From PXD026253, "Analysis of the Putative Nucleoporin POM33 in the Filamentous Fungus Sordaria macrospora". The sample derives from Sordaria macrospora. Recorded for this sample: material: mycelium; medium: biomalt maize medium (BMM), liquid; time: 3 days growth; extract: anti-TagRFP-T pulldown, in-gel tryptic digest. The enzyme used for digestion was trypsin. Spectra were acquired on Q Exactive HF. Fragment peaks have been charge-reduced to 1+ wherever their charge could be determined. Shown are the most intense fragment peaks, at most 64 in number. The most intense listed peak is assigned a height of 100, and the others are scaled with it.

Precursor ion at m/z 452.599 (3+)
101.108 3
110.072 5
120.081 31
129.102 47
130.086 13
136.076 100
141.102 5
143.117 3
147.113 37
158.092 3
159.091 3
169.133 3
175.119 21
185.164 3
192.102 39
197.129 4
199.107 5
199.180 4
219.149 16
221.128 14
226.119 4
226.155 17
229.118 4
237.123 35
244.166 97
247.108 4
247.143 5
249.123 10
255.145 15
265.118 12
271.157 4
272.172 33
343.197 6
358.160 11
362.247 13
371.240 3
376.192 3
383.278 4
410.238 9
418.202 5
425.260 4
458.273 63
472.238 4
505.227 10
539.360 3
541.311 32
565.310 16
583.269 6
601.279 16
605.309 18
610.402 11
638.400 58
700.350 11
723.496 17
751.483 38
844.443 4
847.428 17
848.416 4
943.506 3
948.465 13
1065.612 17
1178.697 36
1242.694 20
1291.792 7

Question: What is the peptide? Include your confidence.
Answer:
- ILRPTGLM(+15.99)SVPR, very high

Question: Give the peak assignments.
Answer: y1-NH3 (158.092) | y1 (175.119) | a2 (199.180) | y4-NH3 2+ (221.128) | y2-NH3 (255.145) | y2 (272.172) | y3 (371.240) | b3 (383.278) | y4 (458.273) | y5-CH4SO (541.311) | y10 2+ (565.310) | y5 (605.309) | a6 (610.402) | b6 (638.400) | b7 (751.483) | y10-CH4SO (1065.612) | y11-CH4SO (1178.697) | y11 (1242.694)

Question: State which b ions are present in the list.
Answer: b3, b6 and b7.

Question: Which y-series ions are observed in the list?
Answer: y1, y2, y3, y4, y5, y10 and y11.

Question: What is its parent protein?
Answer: AMP-dependent synthetase/ligase domain-containing protein (SMACR_02381, A0A8S8ZQL4), residues 339 to 350.

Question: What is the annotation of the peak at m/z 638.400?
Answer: m/z 638.400 corresponds to b6, i.e. the first 6 residues (ILRPTG), charge 1+.